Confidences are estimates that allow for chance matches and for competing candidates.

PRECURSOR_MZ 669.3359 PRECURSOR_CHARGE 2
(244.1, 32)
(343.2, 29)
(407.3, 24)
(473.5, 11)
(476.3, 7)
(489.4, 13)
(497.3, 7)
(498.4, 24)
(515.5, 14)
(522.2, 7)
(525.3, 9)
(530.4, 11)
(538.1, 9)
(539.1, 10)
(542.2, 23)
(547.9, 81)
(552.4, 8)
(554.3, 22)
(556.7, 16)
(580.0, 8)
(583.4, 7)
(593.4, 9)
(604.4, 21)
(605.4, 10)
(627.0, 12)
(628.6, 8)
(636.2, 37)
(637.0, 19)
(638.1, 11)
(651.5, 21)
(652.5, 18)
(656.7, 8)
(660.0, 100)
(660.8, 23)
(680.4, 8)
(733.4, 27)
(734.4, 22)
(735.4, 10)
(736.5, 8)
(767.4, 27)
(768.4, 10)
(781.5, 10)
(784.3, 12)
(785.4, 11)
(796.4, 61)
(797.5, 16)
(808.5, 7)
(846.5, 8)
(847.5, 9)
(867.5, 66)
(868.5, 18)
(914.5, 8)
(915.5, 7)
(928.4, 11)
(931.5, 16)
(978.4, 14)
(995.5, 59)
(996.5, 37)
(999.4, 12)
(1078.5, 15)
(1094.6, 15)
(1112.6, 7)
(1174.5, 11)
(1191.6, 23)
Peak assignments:
| m/z | ion |
|---|---|
| 407.3 | y_3 +M(+15.99)IK |
| 554.3 | y_4 +F |
| 796.4 | y_6 +QN |
| 867.5 | y_7 +A |
| 995.5 | y_8 +Q |
| 498.4 | y_8^2 |
| 1094.6 | y_9 +V |
| 547.9 | y_9^2 |
| 244.1 | b_2 +GW |
| 343.2 | b_3 +V |
| 542.2 | b_5 +QA |
| 784.3 | b_7 +QN |
| 931.5 | b_8 +F |
| 1078.5 | b_9 +M(+15.99) |
| 1191.6 | b_10 +I |
| 525.3 | b_5-NH3 |
| 767.4 | b_7-NH3 |
| 914.5 | b_8-NH3 |
| 1174.5 | b_10-NH3 |
| 660.0 | p-H2O^2 |
| 768.4 | b_7-NH3 isotope |
| 797.5 | y_6 isotope |
| 868.5 | y_7 isotope |
| 996.5 | y_8 isotope |
Candidate: GWVQAQNFM(+15.99)IK (high, 99%)
Chemical formula: C61H92N16O16S
Calculated mass: 1336.6598 Da
Precursor error: -1.9 ppm
Intensity explained: 60%
Observed mass: 1336.657 Da
Residues whose order the peaks leave open: G1-W2, Q6-N7

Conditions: The study's record names Bathymodiolus thermophilus and Bathymodiolus azoricus. Cleavage enzyme: trypsin. Fragment tolerance: 0.5 m/z.